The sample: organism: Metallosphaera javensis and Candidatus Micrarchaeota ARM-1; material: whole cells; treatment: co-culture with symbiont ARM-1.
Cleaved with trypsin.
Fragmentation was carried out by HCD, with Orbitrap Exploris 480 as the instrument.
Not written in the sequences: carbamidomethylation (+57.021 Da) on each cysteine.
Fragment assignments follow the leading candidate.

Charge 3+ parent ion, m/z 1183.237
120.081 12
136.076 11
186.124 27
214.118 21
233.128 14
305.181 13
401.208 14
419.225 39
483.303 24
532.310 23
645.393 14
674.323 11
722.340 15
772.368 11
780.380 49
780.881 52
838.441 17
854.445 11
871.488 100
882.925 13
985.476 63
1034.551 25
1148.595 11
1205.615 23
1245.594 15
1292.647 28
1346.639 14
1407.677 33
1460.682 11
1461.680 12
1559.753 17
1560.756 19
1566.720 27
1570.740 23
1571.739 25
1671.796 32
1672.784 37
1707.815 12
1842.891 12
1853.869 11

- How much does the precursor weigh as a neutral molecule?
  Neutral mass: 3546.689 Da; formula: (m/z − 1.00728) × 3.

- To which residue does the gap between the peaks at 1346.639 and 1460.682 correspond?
  The interval measures 114.043 and matches asparagine (N), residue mass 114.043.

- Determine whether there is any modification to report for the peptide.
  Modified: yes (oxidation on M8).

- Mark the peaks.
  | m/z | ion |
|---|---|
| 120.081 | Imm-F |
| 136.076 | Imm-Y |
| 186.124 | a2 |
| 214.118 | b2 |
| 305.181 | y3 |
| 419.225 | y4 |
| 483.303 | b4 |
| 532.310 | y5 |
| 645.393 | y6 |
| 780.380 | b13++ |
| 780.881 | b13++ isotope |
| 838.441 | b7 |
| 871.488 | y8 |
| 985.476 | b8 |
| 1034.551 | y9 |
| 1148.595 | y10 |
| 1205.615 | y11 |
| 1245.594 | b10 |
| 1292.647 | y12 |
| 1346.639 | b11 |
| 1407.677 | y13 |
| 1460.682 | b12 |
| 1461.680 | b12 isotope |
| 1559.753 | b13 |
| 1560.756 | b13 isotope |
| 1570.740 | y14 |
| 1571.739 | y14 isotope |
| 1671.796 | y15 |

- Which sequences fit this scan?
  NVIRPEEM[+15.9949]PYTNVFGITYDSGNYPELLNSAK [99%]